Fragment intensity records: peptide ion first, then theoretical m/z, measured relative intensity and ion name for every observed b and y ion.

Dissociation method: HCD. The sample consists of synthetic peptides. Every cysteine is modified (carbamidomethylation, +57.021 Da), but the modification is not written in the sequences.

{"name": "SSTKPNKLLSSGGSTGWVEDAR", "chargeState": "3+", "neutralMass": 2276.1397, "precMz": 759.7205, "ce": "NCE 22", "peak_list": [[175.119,20,"y1"],[246.156,94,"y2"],[528.806,35,"b10++"],[589.294,41,"y5"],[629.344,18,"b13++"],[672.859,49,"b14++"],[723.383,36,"b15++"],[751.894,32,"b16++"],[775.373,31,"y6"],[832.395,81,"y7"],[844.934,32,"b17++"],[894.468,18,"b18++"],[933.442,28,"y8"],[937.474,99,"y18++"],[1016.503,100,"b20++"],[1020.474,20,"y9"],[1077.496,38,"y10"],[1134.517,42,"y11"],[1221.549,24,"y12"],[1308.582,31,"y13"]]}

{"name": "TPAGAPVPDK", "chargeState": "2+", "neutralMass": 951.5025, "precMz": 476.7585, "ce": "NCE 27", "peak_list": [[147.113,13,"y1"],[199.108,25,"b2"],[262.140,4,"y2"],[270.145,13,"b3"],[278.160,2,"y5++"],[327.166,6,"b4"],[359.193,48,"y3"],[377.708,2,"y8++"],[398.203,13,"b5"],[426.235,100,"y9++"],[555.314,29,"y5"],[594.325,16,"b7"],[626.351,6,"y6"],[683.372,34,"y7"],[754.409,42,"y8"],[806.404,5,"b9"],[851.462,4,"y9"]]}

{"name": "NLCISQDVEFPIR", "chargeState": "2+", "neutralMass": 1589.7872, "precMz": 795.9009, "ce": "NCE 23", "peak_list": [[175.119,27,"y1"],[228.134,20,"b2"],[385.256,61,"y3"],[388.165,51,"b3"],[501.249,18,"b4"],[532.324,29,"y4"],[661.367,19,"y5"],[682.337,64,"y11++"],[875.462,20,"y7"],[1003.521,16,"y8"],[1059.478,11,"b9"],[1090.553,100,"y9"],[1203.637,41,"y10"],[1363.667,48,"y11"]]}

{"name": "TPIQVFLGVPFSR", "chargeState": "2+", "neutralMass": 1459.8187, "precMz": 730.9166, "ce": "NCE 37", "peak_list": [[175.119,10,"y1"],[199.108,26,"b2"],[262.151,3,"y2"],[312.192,17,"b3"],[409.219,1,"y3"],[440.250,34,"b4"],[506.272,43,"y4"],[539.319,10,"b5"],[605.341,7,"y5"],[662.362,57,"y6"],[680.393,1,"y12++"],[686.387,3,"b6"],[775.446,41,"y7"],[922.515,100,"y8"],[1021.583,71,"y9"],[1149.641,56,"y10"],[1262.726,24,"y11"],[1359.778,1,"y12"]]}